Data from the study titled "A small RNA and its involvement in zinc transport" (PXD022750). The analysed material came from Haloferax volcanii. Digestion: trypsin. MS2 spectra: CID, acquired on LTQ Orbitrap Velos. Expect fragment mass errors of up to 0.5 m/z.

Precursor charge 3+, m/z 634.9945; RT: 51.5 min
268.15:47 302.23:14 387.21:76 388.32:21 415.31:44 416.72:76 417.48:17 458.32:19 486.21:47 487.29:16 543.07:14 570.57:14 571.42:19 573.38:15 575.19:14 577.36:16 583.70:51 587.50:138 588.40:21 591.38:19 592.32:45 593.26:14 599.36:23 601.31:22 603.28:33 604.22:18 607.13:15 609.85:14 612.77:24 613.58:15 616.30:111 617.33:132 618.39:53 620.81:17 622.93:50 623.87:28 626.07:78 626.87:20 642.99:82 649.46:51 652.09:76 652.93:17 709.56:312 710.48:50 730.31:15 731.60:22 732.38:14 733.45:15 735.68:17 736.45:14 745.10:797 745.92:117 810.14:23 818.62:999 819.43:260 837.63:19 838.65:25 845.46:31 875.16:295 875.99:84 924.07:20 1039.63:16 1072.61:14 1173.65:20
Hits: {"GPLFADEPEDTKTEILK": "99%"}
Precursor error: -0.3 ppm
Share of listed intensity explained: 67%
Bonds covered: 10 of 16
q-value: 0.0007
Neutral mass: 1901.962 Da
Labelled peaks: 603.28 (y5), 731.60 (y6), 416.72 (y7++), 587.50 (y10++), 652.09 (y11++), 709.56 (y12++), 745.10 (y13++), 818.62 (y14++), 875.16 (y15++), 583.70 (y15+++), 616.30 (y16+++), 268.15 (b3), 415.31 (b4), 486.21 (b5), 601.31 (b6), 642.99 (y11-H2O++), 387.21 (a4), 487.29 (b5 M+1)